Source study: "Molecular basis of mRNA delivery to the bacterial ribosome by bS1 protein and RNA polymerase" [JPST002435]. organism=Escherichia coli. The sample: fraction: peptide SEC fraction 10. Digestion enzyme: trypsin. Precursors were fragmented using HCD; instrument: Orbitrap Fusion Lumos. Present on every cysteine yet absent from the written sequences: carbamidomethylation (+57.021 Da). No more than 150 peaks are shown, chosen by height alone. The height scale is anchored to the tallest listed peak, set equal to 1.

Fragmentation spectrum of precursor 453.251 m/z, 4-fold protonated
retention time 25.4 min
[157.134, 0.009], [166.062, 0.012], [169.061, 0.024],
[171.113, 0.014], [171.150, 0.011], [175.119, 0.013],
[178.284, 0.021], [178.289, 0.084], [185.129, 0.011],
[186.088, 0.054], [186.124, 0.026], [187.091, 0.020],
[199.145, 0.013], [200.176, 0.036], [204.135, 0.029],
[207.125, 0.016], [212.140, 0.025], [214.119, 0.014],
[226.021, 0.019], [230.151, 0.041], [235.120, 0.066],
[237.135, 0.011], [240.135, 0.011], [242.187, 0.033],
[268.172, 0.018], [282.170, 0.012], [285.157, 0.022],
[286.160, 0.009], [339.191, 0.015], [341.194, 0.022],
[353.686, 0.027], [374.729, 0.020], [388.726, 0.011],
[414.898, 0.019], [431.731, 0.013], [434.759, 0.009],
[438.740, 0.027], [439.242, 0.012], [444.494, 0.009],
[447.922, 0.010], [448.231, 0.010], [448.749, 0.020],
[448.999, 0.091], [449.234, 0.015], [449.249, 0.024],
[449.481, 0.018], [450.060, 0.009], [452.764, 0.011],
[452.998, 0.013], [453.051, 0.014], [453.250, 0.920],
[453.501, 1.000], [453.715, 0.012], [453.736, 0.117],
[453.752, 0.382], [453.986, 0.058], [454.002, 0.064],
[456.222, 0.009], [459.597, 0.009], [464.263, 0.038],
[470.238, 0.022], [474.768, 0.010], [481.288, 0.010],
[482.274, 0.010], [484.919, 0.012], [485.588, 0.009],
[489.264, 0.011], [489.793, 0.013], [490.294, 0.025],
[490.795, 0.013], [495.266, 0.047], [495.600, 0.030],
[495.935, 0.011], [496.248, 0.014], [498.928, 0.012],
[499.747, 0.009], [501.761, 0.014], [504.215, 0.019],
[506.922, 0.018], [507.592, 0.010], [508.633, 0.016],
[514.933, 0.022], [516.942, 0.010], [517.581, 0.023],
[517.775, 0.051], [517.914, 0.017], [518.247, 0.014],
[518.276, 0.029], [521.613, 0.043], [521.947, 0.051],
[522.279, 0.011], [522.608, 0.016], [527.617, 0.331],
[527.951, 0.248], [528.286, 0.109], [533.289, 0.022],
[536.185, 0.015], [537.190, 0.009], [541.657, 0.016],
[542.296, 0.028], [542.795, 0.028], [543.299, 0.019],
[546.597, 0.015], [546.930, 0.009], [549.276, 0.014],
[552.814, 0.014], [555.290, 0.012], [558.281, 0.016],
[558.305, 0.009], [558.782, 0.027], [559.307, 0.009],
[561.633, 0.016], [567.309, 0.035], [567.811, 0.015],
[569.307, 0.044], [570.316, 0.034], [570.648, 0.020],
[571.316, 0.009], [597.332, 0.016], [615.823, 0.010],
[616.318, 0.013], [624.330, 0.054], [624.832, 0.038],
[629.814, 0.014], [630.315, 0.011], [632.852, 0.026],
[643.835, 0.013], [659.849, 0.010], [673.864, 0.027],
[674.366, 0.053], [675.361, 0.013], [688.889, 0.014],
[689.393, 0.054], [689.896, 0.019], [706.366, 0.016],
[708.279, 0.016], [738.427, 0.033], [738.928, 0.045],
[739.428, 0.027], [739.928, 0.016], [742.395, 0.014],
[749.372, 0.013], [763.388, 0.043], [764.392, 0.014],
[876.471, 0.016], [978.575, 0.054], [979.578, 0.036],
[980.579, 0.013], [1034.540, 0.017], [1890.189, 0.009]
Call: not identified